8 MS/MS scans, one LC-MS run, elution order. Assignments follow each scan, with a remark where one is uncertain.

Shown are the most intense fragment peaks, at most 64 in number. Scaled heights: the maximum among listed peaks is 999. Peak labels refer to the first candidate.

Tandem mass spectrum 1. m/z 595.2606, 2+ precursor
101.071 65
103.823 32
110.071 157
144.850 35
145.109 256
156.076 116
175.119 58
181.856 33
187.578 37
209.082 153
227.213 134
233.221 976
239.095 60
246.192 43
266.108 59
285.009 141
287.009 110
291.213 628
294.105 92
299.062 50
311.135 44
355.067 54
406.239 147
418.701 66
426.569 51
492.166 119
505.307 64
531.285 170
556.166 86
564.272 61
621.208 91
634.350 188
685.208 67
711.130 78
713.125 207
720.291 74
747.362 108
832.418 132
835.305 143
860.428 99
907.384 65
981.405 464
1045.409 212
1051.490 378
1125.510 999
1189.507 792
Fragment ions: 1189.507 -> precursor; 291.213 -> y1; 145.109 -> cleaved tag; 634.350 -> y4; 406.239 -> y2; 835.305 -> b6-CH4SO; 832.418 -> y6-CH4SO; 492.166 -> b3-CH4SO; 294.105 -> b1; 621.208 -> b4-CH4SO; 556.166 -> b3; 685.208 -> b4; 505.307 -> y3; 266.108 -> a1
Likeliest peptide: [+144.1021]-C[+45.9877]M[+15.9949]DEVDK[+144.1021] (0.80) or anything else (0.20)

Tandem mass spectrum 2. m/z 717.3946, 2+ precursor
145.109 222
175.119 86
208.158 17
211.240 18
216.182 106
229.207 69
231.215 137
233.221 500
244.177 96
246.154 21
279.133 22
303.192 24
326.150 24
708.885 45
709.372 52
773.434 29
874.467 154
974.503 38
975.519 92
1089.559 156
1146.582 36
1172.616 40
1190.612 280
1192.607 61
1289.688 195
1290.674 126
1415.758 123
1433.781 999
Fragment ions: 1433.781 -> precursor; 1190.612 -> y12; 145.109 -> cleaved tag; 1089.559 -> y11; 874.467 -> y9; 216.182 -> a1; 244.177 -> b1; 975.519 -> y10; 175.119 -> y1; 708.885 -> precursor-NH3^2; 1172.616 -> y12-H2O; 974.503 -> b9; 246.154 -> y2
Likeliest peptide: [+144.1021]-VTNTGTGAQITAR (0.98)
Modified residues: an iTRAQ 4-plex tag on the N-terminus; Bond coverage: 7 of 12; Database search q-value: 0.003

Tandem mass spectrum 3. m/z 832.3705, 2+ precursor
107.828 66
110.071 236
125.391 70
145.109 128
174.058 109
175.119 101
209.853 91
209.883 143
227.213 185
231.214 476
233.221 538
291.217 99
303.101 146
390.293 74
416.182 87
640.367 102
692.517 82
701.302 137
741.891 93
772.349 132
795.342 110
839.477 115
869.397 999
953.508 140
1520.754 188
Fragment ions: 869.397 -> y7; 110.071 -> imm. H; 303.101 -> b2; 701.302 -> y5; 772.349 -> y6; 145.109 -> cleaved tag; 795.342 -> b7; 174.058 -> b1; 291.217 -> y1; 416.182 -> b3
Likeliest peptide: [+42.0106]-MEIGGQHPASSC[+45.9877]SK[+144.1021] (0.95)
Modified residues: acetylation on the N-terminus, methylthio (MMTS) blocking on C12 and an iTRAQ 4-plex tag on K14; Bond coverage: 7 of 13; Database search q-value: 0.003

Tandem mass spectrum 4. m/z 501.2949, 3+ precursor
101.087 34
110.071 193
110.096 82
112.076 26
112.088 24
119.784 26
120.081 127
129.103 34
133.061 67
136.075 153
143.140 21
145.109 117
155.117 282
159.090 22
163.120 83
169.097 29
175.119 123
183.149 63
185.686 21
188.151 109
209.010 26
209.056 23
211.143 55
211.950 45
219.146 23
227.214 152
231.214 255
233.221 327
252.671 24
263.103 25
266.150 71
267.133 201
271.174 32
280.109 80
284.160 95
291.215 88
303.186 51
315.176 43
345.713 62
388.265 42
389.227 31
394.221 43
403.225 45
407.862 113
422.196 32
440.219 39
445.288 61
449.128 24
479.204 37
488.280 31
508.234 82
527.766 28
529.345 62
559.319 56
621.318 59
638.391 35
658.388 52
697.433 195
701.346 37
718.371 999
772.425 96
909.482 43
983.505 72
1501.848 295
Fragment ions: no assignments
Likeliest peptide: unidentified

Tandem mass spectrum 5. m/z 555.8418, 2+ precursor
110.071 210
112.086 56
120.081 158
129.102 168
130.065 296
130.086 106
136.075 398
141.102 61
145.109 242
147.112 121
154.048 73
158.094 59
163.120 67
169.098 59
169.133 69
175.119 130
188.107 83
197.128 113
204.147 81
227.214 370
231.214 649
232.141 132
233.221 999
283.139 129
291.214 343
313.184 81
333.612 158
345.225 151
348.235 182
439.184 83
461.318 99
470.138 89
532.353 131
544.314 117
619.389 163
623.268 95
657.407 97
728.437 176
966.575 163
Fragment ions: 291.214 -> y1; 145.109 -> cleaved tag; 348.235 -> y2; 619.389 -> y5; 120.081 -> imm. F; 345.225 -> b2; 232.141 -> b1; 532.353 -> y4; 461.318 -> y3; 204.147 -> a1
Likeliest peptide: [+144.1021]-SLFSAIGK[+144.1021] (0.95)
Modified residues: an iTRAQ 4-plex tag on the N-terminus and an iTRAQ 4-plex tag on K8; Bond coverage: 7 of 7; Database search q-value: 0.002

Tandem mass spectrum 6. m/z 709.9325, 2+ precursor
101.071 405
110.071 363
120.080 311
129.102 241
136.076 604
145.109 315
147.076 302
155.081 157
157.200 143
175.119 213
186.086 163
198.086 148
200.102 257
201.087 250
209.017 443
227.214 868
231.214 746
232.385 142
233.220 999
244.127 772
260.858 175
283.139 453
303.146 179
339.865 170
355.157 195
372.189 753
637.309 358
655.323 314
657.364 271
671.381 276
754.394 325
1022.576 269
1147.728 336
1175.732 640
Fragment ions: no assignments
Likeliest peptide: unknown

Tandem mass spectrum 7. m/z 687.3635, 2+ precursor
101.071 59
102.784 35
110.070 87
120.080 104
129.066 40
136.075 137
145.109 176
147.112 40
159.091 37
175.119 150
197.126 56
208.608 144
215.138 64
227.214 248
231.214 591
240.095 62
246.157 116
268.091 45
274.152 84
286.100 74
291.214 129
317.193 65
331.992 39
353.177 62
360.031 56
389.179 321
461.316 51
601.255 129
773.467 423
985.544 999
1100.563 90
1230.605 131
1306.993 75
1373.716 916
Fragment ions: 985.544 -> y8; 1373.716 -> precursor; 773.467 -> y6; 389.179 -> b2; 145.109 -> cleaved tag; 175.119 -> y1; 601.255 -> b4; 246.157 -> a1; 1100.563 -> y9; 274.152 -> b1; 159.091 -> imm. W
Likeliest peptide: [+144.1021]-EDPDWLVSLR (0.65) or anything else (0.35)

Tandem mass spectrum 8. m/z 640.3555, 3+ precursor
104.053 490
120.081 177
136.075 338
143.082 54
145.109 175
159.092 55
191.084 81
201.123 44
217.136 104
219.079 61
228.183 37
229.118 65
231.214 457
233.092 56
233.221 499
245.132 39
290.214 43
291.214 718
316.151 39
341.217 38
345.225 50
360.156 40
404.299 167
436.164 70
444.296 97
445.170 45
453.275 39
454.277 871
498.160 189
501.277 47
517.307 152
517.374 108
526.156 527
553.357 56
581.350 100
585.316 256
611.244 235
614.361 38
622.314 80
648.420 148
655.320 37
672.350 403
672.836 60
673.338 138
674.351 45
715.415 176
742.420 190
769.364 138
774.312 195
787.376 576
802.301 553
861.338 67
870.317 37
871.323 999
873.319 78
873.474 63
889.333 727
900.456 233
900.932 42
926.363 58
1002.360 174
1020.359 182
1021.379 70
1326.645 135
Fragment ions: 291.214 -> y1; 104.053 -> imm. M; 742.420 -> b7; 120.081 -> imm. F; 715.415 -> y5; 145.109 -> cleaved tag; 517.307 -> y3; 345.225 -> a2; 501.277 -> b4; 614.361 -> b5
Likeliest peptide: [+144.1021]-VEAGIAGMFALPTPEK[+144.1021] (0.45) or anything else (0.55)

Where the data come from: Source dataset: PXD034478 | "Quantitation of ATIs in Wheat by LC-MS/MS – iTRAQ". Species listed for the study: Triticum aestivum and Triticum turgidum subsp. durum. Amylase/trypsin inhibitors (ATIs) were silenced in common wheat (Bobwhite, by RNAi) and durum wheat (Svevo, by CRISPR-Cas9 editing), and controls and silenced lines were compared by several LC-MS/MS quantitation approaches. In this iTRAQ dataset each durum or common wheat repetition combined the control cultivar (two channels) and one silenced line (two channels) in a 4-plex, fractionated into 12 high-pH fractions. Digestion: trypsin. The spectra were recorded on Q Exactive HF.